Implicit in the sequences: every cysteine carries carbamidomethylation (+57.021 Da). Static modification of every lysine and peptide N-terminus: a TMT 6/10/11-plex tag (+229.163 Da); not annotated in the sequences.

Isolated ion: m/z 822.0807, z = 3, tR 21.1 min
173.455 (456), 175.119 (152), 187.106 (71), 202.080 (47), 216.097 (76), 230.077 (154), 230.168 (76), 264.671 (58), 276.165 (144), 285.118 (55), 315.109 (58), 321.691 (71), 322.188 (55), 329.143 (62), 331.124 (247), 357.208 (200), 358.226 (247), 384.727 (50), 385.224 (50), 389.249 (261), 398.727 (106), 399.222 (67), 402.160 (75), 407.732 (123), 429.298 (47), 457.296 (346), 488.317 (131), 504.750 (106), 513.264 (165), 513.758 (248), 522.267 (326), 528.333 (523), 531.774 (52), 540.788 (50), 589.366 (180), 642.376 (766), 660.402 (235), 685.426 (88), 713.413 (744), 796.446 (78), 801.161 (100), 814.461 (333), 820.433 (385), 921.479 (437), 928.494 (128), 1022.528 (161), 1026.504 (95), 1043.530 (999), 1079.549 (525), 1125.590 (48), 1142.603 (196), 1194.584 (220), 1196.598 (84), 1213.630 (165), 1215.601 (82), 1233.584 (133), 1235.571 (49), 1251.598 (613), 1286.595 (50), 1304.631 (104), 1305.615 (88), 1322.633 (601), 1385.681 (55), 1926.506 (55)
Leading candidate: QVANATNDVAGDGTTCATVLTR
Posterior probability: 0.99
Other candidates: n/a
Mods: only the fixed ones
Theoretical neutral mass: 2463.2227 Da
Error: -1.0 ppm
Matched intensity: 77%
Cleavages seen: 20 of 21
Measured neutral mass: 2463.220 Da
Ion assignments:
173.455 456 unassigned
175.119 152 y1
187.106 71 unassigned
202.080 47 internal-ND-CO
216.097 76 internal-TN
230.077 154 internal-ND
230.168 76 tag ion
264.671 58 unassigned
276.165 144 y2
285.118 55 unassigned
315.109 58 unassigned
321.691 71 unassigned
322.188 55 y6-NH3++
329.143 62 internal-NDV
331.124 247 internal-TND
357.208 200 unassigned
358.226 247 b1
384.727 50 unassigned
385.224 50 unassigned
389.249 261 y3
398.727 106 unassigned
399.222 67 unassigned
402.160 75 internal-ATND
407.732 123 unassigned
429.298 47 a2
457.296 346 b2
488.317 131 y4
504.750 106 unassigned
513.264 165 unassigned
513.758 248 unassigned
522.267 326 unassigned
528.333 523 b3
531.774 52 unassigned
540.788 50 unassigned
589.366 180 y5
642.376 766 b4
660.402 235 y6
685.426 88 unassigned
713.413 744 b5
796.446 78 b6-H2O
801.161 100 unassigned
814.461 333 b6
820.433 385 y7
921.479 437 y8
928.494 128 unassigned
1022.528 161 y9
1026.504 95 b8-NH3
1043.530 999 b8
1079.549 525 y10
1125.590 48 unassigned
1142.603 196 b9
1194.584 220 y11
1196.598 84 b10-NH3
1213.630 165 b10
1215.601 82 unassigned
1233.584 133 y12-H2O
1235.571 49 unassigned
1251.598 613 y12
1286.595 50 unassigned
1304.631 104 y13-H2O
1305.615 88 y13-NH3
1322.633 601 y13
1385.681 55 b12
1926.506 55 unassigned

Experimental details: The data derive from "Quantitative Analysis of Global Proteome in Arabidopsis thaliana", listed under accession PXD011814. Organism of origin: Arabidopsis thaliana. Liquid nitrogen grinding, urea lysis, TCA precipitation, trypsin digestion, TMT 6-plex labelling, high pH RP-HPLC into 18 fractions, nanoLC-MS/MS on Q Exactive with EASY-nLC 1000. Sample conditions: material: seedling. Protein digestion was performed with trypsin. The instrument was Q Exactive, and the fragmentation method was HCD.